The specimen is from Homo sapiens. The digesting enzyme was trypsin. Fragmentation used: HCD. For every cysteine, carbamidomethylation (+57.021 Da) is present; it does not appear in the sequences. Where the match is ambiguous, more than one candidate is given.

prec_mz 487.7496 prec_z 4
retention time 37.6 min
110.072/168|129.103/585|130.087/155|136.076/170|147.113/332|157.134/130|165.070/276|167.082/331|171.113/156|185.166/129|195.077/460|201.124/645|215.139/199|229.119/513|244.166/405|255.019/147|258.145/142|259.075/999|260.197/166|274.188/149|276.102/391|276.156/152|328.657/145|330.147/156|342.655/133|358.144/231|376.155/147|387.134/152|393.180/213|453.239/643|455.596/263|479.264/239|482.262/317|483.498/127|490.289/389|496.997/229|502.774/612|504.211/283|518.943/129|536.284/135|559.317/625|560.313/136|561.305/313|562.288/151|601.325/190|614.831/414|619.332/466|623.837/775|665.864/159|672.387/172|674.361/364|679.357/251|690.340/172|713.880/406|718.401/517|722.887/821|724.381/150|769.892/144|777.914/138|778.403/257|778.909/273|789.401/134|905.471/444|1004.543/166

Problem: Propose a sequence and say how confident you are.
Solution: VEM(+15.99)QPTELVSKEREEK (0.99)

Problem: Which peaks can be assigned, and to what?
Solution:
- 147.11: y1
- 276.16: y2
- 561.31: y4
- 690.34: y5
- 905.47: y7
- 453.24: y7^2
- 1004.54: y8
- 502.77: y8^2
- 559.32: y9^2
- 623.84: y10^2
- 674.36: y11^2
- 722.89: y12^2
- 482.26: y12^3
- 229.12: b2
- 376.16: b3
- 504.21: b4
- 129.10: y1-H2O
- 130.09: y1-NH3
- 258.15: y2-H2O
- 614.83: y10-H2O^2
- 713.88: y12-H2O^2
- 777.91: y13-H2O^2
- 778.40: y13-NH3^2
- 358.14: b3-H2O
- 201.12: a2
- 276.10: M(+15.99)Q internal
- 778.91: y13-NH3^2 13C